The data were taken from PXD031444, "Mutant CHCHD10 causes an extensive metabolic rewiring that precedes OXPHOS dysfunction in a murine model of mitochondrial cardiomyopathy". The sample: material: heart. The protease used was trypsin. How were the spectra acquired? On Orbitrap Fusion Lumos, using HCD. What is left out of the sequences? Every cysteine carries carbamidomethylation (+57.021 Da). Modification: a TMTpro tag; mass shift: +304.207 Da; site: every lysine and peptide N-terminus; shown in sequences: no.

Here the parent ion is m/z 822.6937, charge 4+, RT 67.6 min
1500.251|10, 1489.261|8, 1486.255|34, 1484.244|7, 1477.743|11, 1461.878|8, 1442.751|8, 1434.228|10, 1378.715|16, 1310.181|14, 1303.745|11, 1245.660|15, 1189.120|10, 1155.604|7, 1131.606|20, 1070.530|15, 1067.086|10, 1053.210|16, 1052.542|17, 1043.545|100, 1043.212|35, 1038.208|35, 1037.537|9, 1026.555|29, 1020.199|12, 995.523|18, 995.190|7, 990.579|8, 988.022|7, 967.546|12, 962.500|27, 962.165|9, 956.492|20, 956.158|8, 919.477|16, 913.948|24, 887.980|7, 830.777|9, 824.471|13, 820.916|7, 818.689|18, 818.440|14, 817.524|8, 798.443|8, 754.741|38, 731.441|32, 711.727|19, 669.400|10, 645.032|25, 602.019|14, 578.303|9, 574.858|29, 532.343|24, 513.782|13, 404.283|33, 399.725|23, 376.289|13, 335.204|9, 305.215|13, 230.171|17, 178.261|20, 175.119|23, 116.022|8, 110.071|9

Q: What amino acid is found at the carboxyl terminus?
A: Arginine [R].

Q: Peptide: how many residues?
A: Residue count: 23.

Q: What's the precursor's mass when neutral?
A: A neutral mass of 3286.746 Da follows from (m/z − 1.00728) × 4.

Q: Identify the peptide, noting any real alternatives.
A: VQHELDEAEERADIAESQVNKLR
Match confidence: 99%
Runners-up: none

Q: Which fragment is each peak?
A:
ion	m/z
immonium H	110.071
y1	175.119
whole tag	305.215
b3++	335.204
a1	376.289
b4++	399.725
b1	404.283
b6++	513.782
b2	532.343
y7++	574.858
b7++	578.303
y13+++	602.019
y14+++	645.032
b3	669.400
y16+++	711.727
y10++	731.441
y17+++	754.741
b4	798.443
y4-NH3	817.524
p-NH3++++	818.440
p-NH3++++ 13C	818.689
b11++	820.916
y12++	824.471
y19+++	830.777
b13++	913.948
y21+++	919.477
y22+++	962.165
y22+++ 13C	962.500
b6	1026.555
y16++	1067.086
b16++	1070.530
y17++	1131.606
b7	1155.604
y18++	1189.120
y19++	1245.660
y20++	1310.181
y21++	1378.715
y22-NH3++	1434.228
y22++	1442.751
y10	1461.878

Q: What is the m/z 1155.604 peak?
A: What appears at m/z 1155.604 is b7, namely the first 7 residues (VQHELDE), charge 1+.

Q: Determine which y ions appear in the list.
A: y1, y7, y10, y12, y13, y14, y16, y17, y18, y19, y20, y21 and y22.

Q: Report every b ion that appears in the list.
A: b1, b2, b3, b4, b6, b7, b11, b13 and b16.